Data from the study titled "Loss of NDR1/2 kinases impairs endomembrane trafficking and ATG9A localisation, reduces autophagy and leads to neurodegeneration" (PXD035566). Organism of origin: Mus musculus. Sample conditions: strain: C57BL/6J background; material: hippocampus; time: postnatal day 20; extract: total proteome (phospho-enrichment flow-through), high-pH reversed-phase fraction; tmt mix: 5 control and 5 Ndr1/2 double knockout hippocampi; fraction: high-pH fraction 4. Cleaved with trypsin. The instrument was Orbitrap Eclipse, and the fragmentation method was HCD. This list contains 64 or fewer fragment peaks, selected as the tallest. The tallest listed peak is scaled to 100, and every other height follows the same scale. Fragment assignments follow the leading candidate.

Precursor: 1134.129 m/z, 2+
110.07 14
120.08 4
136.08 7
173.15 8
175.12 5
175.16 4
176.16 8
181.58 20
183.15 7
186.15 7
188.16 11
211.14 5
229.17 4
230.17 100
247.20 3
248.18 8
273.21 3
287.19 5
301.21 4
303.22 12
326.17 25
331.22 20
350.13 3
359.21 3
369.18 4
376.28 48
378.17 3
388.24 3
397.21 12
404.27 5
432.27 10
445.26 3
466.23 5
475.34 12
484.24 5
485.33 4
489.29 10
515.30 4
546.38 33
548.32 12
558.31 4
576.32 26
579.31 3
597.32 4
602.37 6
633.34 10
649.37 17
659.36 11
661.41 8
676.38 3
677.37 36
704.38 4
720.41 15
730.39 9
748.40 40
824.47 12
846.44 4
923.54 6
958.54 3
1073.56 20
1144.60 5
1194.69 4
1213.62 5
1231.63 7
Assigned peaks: 376.28 (y1); 475.34 (y2); 546.38 (y3); 661.41 (y4); 824.47 (y5); 923.54 (y6); 1194.69 (y9); 331.22 (b1); 432.27 (b2); 489.29 (b3); 576.32 (b4); 677.37 (b5); 748.40 (b6); 958.54 (b8); 1073.56 (b9); 1144.60 (b10); 1231.63 (b11); 558.31 (b4-H2O); 659.36 (b5-H2O); 730.39 (b6-H2O); 1213.62 (b11-H2O); 303.22 (a1); 404.27 (a2); 548.32 (a4); 649.37 (a5); 720.41 (a6); 183.15 (int. PL-CO); 211.14 (int. PL); 326.17 (int. PLD); 350.13 (int. YDA); 378.17 (int. VYD); 397.21 (int. APLD); 484.24 (int. PLDAS); 597.32 (int. PLDASL); 136.08 (imm. Y); 230.17 (intact tag)
Rank 1: (tmt)-TTGSTAPLDASLVYDAVK(tmt) [0.99]
Modifications: a TMT 6/10/11-plex tag on the N-terminus and a TMT 6/10/11-plex tag on K18 | Calculated monoisotopic mass: 2266.2462 Da | Share of listed intensity explained: 77% | Bonds covered: 16 of 17 | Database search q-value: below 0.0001 | Organism: Mus musculus | Measured neutral mass: 2266.243 Da | Residues the ladder does not order: P7-L8